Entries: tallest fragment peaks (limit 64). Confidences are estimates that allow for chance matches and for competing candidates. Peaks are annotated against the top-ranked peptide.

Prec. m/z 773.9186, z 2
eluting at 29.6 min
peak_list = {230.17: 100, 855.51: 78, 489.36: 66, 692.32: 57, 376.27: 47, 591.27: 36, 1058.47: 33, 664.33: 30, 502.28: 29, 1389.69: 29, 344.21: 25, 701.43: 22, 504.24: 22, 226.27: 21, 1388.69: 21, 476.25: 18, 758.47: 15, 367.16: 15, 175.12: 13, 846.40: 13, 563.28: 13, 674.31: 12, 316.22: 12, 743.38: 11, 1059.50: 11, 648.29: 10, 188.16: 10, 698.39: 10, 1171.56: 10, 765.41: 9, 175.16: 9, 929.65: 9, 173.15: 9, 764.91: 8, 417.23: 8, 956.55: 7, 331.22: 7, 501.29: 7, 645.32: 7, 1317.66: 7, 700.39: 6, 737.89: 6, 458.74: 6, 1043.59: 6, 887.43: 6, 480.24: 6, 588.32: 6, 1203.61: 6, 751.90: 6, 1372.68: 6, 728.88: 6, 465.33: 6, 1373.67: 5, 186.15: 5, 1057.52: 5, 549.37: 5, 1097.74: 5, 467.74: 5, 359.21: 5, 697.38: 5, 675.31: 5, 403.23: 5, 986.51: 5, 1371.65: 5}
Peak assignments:
y1 376.27
y2 489.36
y4 701.43
y5 758.47
y6 855.51
y7 956.55
y8 1043.59
y9 1203.61
b1 344.21
b2 504.24
b3 591.27
b4 692.32
b6 846.40
b8 1058.47
b9 1171.56
b4-H2O 674.31
a1 316.22
a2 476.25
a3 563.28
a4 664.33
prec-H2O++ 764.91
prec-NH3++ 765.41
int. PGPD 367.16
int. PGPDI 480.24
tag ion 230.17
Interpretation: (tmt)-NC(cam)STPGPDIK(tmt), near certain
Calculated monoisotopic mass: 1545.8227 Da
Mass error: -0.0 ppm
Explained intensity: 66%
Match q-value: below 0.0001
Protein's organism: Homo sapiens

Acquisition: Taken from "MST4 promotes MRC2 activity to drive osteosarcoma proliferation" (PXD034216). Biological source: Homo sapiens. Sample details: strain: SaOS-2; material: osteosarcoma cells; tmt mix: MST4 overexpression and empty vector control, three replicates each. Protease used: trypsin. Acquisition details: instrument Orbitrap Fusion, fragmentation HCD.